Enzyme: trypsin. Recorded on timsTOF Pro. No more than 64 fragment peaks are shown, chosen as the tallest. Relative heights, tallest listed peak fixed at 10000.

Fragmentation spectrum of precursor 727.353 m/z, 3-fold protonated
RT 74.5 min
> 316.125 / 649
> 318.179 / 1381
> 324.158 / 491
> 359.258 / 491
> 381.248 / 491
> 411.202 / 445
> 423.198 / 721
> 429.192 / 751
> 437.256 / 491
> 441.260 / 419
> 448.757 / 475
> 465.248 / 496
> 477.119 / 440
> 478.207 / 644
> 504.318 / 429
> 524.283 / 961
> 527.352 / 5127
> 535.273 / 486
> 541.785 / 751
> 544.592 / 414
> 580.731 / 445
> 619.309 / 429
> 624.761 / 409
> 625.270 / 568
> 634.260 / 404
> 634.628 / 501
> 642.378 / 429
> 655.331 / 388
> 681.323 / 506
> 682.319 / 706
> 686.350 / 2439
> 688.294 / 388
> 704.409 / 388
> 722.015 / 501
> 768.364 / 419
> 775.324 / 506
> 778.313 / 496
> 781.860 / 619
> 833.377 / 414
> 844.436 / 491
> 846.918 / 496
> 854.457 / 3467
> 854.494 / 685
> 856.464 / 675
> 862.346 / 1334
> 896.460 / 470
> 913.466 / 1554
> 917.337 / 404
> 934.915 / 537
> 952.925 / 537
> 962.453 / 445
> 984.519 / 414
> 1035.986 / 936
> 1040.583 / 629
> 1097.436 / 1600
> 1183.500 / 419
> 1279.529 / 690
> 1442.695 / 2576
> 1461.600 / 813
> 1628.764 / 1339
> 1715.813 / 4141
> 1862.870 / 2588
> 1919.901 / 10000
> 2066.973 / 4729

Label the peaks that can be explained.
y3 +VLK = 359.258; y5 +PA = 527.352; y6 +D = 642.378; y8 +PD = 854.457; y13 = 1442.695; y14 +W = 1628.764; y15 +S = 1715.813; y16 +F = 1862.870; y17 +G = 1919.901; y18 +F = 2066.973; b3 +IFG = 318.179; b4 +F = 465.248; a4 = 437.256; internal WE = 316.125; internal PAVL = 381.248; internal GFSW = 478.207

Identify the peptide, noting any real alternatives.
IFGFSWENC[+57.0215]GKPDDPAVLK 0.99

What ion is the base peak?
m/z 1919.901 is labelled y17, which refers to the last 17 residues (GFSWENCGKPDDPAVLK), charge 1+.

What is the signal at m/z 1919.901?
The identity of the m/z 1919.901 peak is y17: the last 17 residues (GFSWENCGKPDDPAVLK), charge 1+.

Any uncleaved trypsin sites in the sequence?
Zero missed sites.